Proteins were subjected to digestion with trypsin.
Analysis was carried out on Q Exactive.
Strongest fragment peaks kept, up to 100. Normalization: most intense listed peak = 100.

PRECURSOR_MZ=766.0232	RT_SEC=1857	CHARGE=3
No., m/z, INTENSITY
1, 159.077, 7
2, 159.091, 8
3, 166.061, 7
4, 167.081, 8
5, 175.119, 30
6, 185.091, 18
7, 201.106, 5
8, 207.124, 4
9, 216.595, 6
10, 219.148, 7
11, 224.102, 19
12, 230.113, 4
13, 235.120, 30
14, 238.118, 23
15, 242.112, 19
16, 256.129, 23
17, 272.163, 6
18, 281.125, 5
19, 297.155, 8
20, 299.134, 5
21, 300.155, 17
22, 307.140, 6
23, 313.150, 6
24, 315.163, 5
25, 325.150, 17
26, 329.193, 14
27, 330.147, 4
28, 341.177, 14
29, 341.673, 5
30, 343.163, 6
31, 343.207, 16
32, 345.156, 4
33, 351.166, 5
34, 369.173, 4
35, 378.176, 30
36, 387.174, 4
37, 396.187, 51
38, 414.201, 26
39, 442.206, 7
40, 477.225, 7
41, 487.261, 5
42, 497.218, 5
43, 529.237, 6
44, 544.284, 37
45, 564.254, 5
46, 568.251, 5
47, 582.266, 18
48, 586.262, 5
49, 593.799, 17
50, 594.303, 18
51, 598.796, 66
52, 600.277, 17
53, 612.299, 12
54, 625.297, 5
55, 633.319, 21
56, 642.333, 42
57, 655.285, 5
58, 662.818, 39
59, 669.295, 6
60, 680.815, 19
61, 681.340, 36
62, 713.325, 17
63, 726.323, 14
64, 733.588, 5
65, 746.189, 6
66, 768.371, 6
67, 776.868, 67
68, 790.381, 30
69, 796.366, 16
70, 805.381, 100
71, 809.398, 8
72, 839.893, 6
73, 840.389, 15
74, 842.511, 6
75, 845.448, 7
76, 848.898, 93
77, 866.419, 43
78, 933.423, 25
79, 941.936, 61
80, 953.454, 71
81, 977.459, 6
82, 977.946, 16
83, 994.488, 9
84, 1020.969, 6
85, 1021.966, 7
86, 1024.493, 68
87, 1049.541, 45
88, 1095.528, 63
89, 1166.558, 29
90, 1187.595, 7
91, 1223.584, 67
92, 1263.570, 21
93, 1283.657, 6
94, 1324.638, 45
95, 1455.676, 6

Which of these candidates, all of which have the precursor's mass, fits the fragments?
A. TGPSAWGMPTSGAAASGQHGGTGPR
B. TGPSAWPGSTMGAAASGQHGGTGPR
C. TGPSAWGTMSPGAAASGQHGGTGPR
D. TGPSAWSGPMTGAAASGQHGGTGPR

D fits best.

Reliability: firm
Labelled peaks:
b(2): 159.077
W immonium: 159.091
int(PS-H2O): 167.081
y(1): 175.119
int(PS): 185.091
int(GPS-H2O): 224.102
int(TGA): 230.113
b(3)-H2O: 238.118
int(GPS): 242.112
b(3): 256.129
int(GPSA): 313.150
b(4)-H2O: 325.150
y(3): 329.193
int(PMT): 330.147
y(7) 2+: 341.177
b(4): 343.163
int(SAW): 345.156
b(5)-H2O: 396.187
b(5): 414.201
int(PSAW): 442.206
y(10) 2+: 477.225
y(5): 487.261
int(PSAWS): 529.237
y(6): 544.284
b(6)-H2O: 582.266
int(PSAWSG): 586.262
b(6): 600.277
y(14) 2+: 612.299
y(15) 2+: 662.818
b(7)-H2O: 669.295
y(7): 681.340
b(8)-H2O: 726.323
y(17) 2+: 776.868
y(18)-H2O 2+: 796.366
y(18) 2+: 805.381
y(8): 809.398
y(19)-H2O 2+: 839.893
y(19)-NH3 2+: 840.389
y(19) 2+: 848.898
y(9): 866.419
y(20)-NH3 2+: 933.423
y(20) 2+: 941.936
y(10): 953.454
y(21) 2+: 977.459
y(22) 2+: 1020.969
y(11): 1024.493
y(12): 1095.528
y(13): 1166.558
y(14): 1223.584
y(15): 1324.638
y(16): 1455.676